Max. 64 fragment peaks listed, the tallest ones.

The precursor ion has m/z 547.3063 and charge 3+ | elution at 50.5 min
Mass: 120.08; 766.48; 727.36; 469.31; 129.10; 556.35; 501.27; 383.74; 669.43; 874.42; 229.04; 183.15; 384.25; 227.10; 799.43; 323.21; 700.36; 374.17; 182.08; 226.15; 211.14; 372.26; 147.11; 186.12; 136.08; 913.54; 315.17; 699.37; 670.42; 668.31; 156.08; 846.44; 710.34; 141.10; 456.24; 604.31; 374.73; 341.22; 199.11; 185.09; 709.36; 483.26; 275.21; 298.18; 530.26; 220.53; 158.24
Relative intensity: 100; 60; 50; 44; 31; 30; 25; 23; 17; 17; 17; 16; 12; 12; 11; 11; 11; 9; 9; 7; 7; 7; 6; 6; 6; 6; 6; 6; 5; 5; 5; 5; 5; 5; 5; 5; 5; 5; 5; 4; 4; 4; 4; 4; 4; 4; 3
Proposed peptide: [Carbamidomethyl]-KESVPEFPLSPPKK - tentative, 60% or K[Carbamidomethyl]ESVPEFPLSPPKK - speculative, 25% or KE[Carbamidomethyl]SVPEFPLSPPKK - speculative, 5%
Measured neutral mass: 1638.897 Da
Peak annotations, taking the likeliest candidate: {"147.11": "y_1", "275.21": "y_2", "372.26": "y_3", "469.31": "y_4", "556.35": "y_5", "669.43": "y_6", "766.48": "y_7", "383.74": "y_7(2+)", "913.54": "y_8", "186.12": "b_1", "315.17": "b_2", "501.27": "b_4", "727.36": "b_6", "874.42": "b_7", "129.10": "y_1-18", "374.73": "y_7-18(2+)", "483.26": "b_4-18", "709.36": "b_6-18", "710.34": "b_6-17", "699.37": "a_6", "183.15": "int PL-28", "185.09": "int SP", "199.11": "int PE-28", "211.14": "int PL", "226.15": "int PK", "227.10": "int PE", "298.18": "int PLS", "323.21": "int PPK", "374.17": "int PEF", "120.08": "imm. F"}

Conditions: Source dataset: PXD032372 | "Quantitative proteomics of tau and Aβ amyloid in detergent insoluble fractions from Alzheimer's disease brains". Sample organism: Homo sapiens. Experimental condition: material: frontal cortex; clinical group: Alzheimer's disease. Proteolytic enzyme: Lys-N. Acquired on Orbitrap Eclipse with HCD.